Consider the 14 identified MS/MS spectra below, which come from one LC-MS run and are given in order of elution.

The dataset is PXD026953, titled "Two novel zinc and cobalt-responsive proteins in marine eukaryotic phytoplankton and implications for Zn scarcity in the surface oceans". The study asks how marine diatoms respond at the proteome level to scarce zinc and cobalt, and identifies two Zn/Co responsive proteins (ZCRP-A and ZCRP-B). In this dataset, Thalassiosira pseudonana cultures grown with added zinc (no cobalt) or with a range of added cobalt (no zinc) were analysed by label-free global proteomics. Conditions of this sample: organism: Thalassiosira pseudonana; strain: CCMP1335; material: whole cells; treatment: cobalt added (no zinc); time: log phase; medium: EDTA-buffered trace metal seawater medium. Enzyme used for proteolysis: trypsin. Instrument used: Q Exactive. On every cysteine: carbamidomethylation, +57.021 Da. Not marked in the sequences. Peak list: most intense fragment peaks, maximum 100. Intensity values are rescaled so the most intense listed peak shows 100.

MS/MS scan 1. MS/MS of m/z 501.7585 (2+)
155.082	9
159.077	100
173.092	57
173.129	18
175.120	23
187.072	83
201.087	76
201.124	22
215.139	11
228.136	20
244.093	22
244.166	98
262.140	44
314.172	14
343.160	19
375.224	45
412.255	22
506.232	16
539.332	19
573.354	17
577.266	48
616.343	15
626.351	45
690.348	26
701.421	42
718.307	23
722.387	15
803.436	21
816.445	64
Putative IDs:
1. GEDGAVVLDK - 99%
Assignments:
a2	159.077
b2	187.072
internal GAV	228.136
internal DGA	244.093
y2	262.140
internal DGAV	343.160
y3	375.224
y5	573.354
y7	701.421
y8	816.445

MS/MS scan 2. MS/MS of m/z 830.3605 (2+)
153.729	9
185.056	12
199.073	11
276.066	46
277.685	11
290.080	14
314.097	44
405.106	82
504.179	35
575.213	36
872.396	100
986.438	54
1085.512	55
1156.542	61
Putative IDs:
1. DCEVAVNPECAGNPK - 90%
Assignments:
b2	276.066
internal CE	290.080
b3	405.106
b4	504.179
b5	575.213
y8	872.396
y9	986.438
y10	1085.512
y11	1156.542

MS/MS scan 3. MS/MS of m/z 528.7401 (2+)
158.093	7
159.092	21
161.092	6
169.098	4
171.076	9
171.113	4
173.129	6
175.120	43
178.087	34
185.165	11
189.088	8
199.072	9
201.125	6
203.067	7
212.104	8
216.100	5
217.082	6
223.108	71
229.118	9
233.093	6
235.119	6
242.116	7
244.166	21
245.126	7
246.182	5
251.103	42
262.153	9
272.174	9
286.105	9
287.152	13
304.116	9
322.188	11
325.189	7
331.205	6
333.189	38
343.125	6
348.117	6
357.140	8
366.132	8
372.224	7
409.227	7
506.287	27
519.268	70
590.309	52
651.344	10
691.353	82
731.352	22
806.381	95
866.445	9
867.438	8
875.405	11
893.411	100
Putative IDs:
1. YSDTAWASR - 99%
Assignments:
y1-NH3	158.093
imm. W	159.092
y1	175.120
internal DT-CO	189.088
internal DT-H2O	199.072
internal SD	203.067
internal DT	217.082
a2	223.108
b2-H2O	233.093
y2-NH3	245.126
b2	251.103
y2	262.153
internal SDT-H2O	286.105
internal SDT	304.116
y3	333.189
b3-H2O	348.117
b3	366.132
y4	519.268
y5	590.309
y6	691.353
y7	806.381
y8-H2O	875.405
y8	893.411

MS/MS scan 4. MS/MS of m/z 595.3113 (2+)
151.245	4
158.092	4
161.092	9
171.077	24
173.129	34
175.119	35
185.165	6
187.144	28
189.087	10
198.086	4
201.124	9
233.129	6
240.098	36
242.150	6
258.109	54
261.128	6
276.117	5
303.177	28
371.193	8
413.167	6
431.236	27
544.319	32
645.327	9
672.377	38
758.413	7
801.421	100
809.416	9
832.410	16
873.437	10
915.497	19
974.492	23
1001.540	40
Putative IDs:
1. STSIEQLQGAR - 99%
Assignments:
y1-NH3	158.092
a2	161.092
b2-H2O	171.077
internal SI-CO	173.129
y1	175.119
b2	189.087
internal SI	201.124
internal QL	242.150
b3-H2O	258.109
b3	276.117
y3	303.177
b4-H2O	371.193
y4	431.236
y5	544.319
y6	672.377
y7	801.421
y9	1001.540

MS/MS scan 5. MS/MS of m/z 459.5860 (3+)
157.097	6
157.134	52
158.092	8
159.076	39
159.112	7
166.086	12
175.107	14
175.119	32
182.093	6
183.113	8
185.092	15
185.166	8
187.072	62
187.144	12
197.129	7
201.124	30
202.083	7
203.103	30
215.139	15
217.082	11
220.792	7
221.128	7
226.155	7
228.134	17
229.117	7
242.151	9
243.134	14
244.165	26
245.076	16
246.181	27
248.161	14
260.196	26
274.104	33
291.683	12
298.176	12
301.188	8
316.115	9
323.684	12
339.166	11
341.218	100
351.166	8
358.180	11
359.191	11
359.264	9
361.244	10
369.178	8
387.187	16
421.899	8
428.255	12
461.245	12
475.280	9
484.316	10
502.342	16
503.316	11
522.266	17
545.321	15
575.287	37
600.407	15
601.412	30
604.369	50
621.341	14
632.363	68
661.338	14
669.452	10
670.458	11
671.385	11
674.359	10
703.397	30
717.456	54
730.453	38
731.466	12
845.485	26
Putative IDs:
1. ALKDM[+15.9949]VASGELVK - 99%
Assignments:
a2	157.134
y2	246.181
y3	359.264
b4	428.255
y5	545.321
b5	575.287
y6	632.363
b6	674.359
y7	703.397

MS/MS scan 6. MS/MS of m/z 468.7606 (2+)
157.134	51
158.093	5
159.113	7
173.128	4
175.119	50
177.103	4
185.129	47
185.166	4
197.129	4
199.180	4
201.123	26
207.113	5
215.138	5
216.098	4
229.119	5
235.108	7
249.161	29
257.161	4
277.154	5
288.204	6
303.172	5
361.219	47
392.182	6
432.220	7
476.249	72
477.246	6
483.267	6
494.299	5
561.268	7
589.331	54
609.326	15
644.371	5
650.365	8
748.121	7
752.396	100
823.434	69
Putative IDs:
1. IAYIDSVR - 99%
Assignments:
a2	157.134
y1-NH3	158.093
y1	175.119
b2	185.129
internal ID-CO	201.123
internal AY-CO	207.113
internal ID	229.119
internal AY	235.108
internal YI-CO	249.161
y2-NH3	257.161
internal YI	277.154
y3	361.219
internal YID	392.182
y4	476.249
y5	589.331
y6	752.396
y7	823.434

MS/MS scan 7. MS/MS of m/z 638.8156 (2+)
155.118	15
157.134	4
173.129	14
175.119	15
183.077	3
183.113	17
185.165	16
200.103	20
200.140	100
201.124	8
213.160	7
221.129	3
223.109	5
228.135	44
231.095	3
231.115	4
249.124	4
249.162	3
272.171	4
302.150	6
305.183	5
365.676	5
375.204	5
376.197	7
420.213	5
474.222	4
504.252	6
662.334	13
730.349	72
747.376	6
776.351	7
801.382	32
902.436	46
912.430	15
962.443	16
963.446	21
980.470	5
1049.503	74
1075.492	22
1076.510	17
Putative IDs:
1. NIFTAPEQGSGR - 99%
Assignments:
y1	175.119
a2	200.140
internal FT-CO	221.129
b2	228.135
internal FT-H2O	231.115
internal FT	249.124
y3-NH3	302.150
y7++	365.676
b3	375.204
y4	376.197
y5	504.252
y7	730.349
y8	801.382
y9	902.436
y10	1049.503

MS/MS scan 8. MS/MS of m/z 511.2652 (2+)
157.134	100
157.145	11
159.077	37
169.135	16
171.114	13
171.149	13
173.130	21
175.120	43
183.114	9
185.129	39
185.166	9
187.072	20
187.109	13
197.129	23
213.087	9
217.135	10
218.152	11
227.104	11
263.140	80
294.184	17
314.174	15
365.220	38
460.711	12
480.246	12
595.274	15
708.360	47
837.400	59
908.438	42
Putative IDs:
1. LAELDDAFK - 99%
Assignments:
a2	157.134
internal DA-CO	159.077
b2	185.129
internal DA	187.072
y2	294.184
b3	314.174
y3	365.220
y4	480.246
y5	595.274
y6	708.360
y7	837.400
y8	908.438

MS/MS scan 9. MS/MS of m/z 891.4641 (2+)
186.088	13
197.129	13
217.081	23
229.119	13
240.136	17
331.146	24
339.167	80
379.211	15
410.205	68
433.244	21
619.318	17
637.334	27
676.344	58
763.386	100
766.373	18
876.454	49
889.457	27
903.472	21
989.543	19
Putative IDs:
1. [-17.0265]-QLNAQVELLNGPNNFK - 90%
Assignments:
internal NA	186.088
a2	197.129
internal VE	229.119
b3	339.167
b4	410.205
y5	619.318
b6	637.334
y6	676.344
b7	766.373
y8	903.472

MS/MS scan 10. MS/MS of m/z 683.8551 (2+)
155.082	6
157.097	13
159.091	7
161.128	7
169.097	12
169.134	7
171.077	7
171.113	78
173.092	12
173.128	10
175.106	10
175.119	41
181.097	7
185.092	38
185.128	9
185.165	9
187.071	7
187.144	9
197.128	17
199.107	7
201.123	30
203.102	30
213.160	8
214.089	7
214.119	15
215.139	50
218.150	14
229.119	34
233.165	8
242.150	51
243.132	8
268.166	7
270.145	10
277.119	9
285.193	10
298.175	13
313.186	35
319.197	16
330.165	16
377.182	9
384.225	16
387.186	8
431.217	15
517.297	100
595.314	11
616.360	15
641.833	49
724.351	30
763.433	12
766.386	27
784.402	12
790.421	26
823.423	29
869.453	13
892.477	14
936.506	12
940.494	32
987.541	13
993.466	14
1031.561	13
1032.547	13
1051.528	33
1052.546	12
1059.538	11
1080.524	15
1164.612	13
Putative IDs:
1. TTIDLVEM[+15.9949]TLSK - 90%
Assignments:
a2	175.106
b2-H2O	185.092
b2	203.102
b3-H2O	298.175
b4	431.217
y5	595.314
y6	724.351
y7	823.423
y8	936.506
y9-CH4SO	987.541
y9	1051.528
y10	1164.612

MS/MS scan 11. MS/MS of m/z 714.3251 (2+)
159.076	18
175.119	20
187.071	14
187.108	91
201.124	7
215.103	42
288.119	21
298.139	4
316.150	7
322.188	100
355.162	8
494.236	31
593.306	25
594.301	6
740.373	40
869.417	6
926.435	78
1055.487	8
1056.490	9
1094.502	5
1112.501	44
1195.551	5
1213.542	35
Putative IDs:
1. DVTGEGEFVGDFR - 99%
Assignments:
internal TG	159.076
y1	175.119
internal GE	187.071
a2	187.108
internal VT	201.124
b2	215.103
internal TGE	288.119
b3-H2O	298.139
b3	316.150
y2	322.188
b4-H2O	355.162
y4	494.236
y5	593.306
y6	740.373
y7	869.417
y8	926.435
y9	1055.487
y9 iso1	1056.490
y10-H2O	1094.502
y10	1112.501
y11-H2O	1195.551
y11	1213.542

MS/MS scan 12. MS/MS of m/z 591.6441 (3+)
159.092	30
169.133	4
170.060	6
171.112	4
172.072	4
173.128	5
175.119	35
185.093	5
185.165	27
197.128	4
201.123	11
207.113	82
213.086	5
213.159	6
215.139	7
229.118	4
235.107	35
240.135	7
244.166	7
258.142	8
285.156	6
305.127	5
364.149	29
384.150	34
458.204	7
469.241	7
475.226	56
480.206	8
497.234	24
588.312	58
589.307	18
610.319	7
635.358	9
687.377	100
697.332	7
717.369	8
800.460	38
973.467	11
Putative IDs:
1. SFELPDGNIIVIGNER - 90%
Assignments:
internal IG	171.112
internal GN	172.072
y1	175.119
internal PD-CO	185.093
internal IV-CO	185.165
a2	207.113
internal PD	213.086
internal IV	213.159
b2	235.107
internal GNI	285.156
b3	364.149
internal PDGN	384.150
y4-NH3	458.204
y4	475.226
internal PDGNI	497.234
y5	588.312
internal PDGNII	610.319
y6	687.377
y7	800.460
b9	973.467

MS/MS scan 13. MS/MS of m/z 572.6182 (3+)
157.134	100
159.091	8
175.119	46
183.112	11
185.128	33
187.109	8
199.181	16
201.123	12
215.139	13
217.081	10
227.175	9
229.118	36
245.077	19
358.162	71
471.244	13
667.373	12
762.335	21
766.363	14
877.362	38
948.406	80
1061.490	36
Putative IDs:
1. AILDELLADDDDNKR - 90%
Assignments:
a2	157.134
y1	175.119
b2	185.128
internal IL-CO	199.181
internal LD-CO	201.123
internal DE-CO	217.081
internal IL	227.175
internal LD	229.118
internal DE	245.077
internal LDE	358.162
internal ILDE	471.244
y6	762.335
y13++	766.363
y7	877.362
y8	948.406
y9	1061.490

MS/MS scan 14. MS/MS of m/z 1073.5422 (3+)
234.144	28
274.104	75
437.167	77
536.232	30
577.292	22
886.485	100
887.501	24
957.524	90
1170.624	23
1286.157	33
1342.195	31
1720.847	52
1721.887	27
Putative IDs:
1. SDAYVITEDFRPVLNPACGGVAPVIDLDSK - 90%
Assignments:
y2	234.144
b3	274.104
b4	437.167
b5	536.232
y5	577.292
y8	886.485
y9	957.524
y12	1170.624
y25++	1342.195
b15	1720.847